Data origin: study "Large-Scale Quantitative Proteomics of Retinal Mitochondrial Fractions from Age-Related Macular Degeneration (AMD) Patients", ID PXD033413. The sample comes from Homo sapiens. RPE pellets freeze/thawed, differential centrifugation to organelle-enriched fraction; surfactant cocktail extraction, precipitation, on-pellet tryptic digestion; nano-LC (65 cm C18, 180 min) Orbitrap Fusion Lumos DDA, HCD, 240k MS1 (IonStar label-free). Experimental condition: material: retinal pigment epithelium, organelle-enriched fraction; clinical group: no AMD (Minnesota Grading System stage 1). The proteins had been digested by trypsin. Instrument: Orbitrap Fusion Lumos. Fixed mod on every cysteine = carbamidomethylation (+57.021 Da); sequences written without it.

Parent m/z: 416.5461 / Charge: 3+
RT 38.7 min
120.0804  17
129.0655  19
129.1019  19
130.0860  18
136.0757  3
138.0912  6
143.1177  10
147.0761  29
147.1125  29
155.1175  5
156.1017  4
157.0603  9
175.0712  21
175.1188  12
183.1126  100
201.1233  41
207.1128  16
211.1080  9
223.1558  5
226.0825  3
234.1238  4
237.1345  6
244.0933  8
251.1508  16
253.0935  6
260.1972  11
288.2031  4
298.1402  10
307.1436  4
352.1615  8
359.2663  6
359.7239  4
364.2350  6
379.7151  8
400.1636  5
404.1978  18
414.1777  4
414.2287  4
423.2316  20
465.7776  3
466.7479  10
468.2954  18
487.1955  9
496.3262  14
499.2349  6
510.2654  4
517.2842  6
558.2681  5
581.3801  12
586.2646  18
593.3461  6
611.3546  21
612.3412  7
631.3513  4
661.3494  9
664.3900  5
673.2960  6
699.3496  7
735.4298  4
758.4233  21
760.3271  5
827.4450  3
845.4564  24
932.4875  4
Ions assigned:
* 147.11 = y1
* 260.20 = y2
* 359.27 = y3
* 496.33 = y4
* 611.35 = y5
* 758.42 = y6
* 379.72 = y6^2
* 845.46 = y7
* 423.23 = y7^2
* 932.49 = y8
* 466.75 = y8^2
* 510.27 = y9^2
* 129.10 = y1-H2O
* 130.09 = y1-NH3
* 593.35 = y5-H2O
* 827.45 = y7-H2O
* 414.23 = y7-H2O^2
* 211.11 = b2-H2O
* 298.14 = b3-H2O
* 201.12 = a2
* 352.16 = internal DHV
* 400.16 = internal FDH
* 487.20 = internal SFDH
* 499.23 = internal FDHV
* 120.08 = Imm-F
Peptide call: EVSSSFDHVIK (confidence 99%)
Calculated mass: 1246.6194 Da; Share of listed intensity explained: 43%; Protein match: Mitochondrial carrier homolog 2 (MTCH2, Q9Y6C9); Residues: 112-122; Protein's organism: Homo sapiens; Neutral mass: 1246.616 Da; Order not fixed by the main ion series: E1-V2